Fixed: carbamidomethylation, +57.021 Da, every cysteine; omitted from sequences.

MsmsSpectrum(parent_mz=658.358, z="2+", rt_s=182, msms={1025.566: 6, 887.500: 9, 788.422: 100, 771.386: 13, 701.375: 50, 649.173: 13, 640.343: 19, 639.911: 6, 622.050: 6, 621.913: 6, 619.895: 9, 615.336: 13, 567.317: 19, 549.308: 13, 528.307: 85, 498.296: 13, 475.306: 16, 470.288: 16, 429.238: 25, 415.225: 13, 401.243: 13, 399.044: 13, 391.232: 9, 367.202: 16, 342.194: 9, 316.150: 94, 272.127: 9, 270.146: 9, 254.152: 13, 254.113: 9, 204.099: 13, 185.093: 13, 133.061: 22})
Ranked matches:
1. SDIIVSPSILSAN [99%]
Modifications: none; Monoisotopic mass: 1314.7031 Da; Share of listed intensity explained: 70%; Backbone bonds with an ion: 6 of 12; Observed mass: 1314.701 Da; Cleavage: one end was not made by the enzyme
Fragment assignments: 133.061 y(1), 204.099 y(2), 701.375 y(7), 788.422 y(8), 887.500 y(9), 316.150 b(3), 429.238 b(4), 528.307 b(5), 615.336 b(6), 771.386 y(8)-NH3, 401.243 a(4), 185.093 internal-SP, 254.113 internal-SPS-H2O, 272.127 internal-SPS, 498.296 internal-PSILS

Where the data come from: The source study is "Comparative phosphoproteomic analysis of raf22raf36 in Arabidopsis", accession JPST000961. The material is from Arabidopsis thaliana. The peptides result from digestion with trypsin. Tandem mass spectra were obtained on TripleTOF 5600.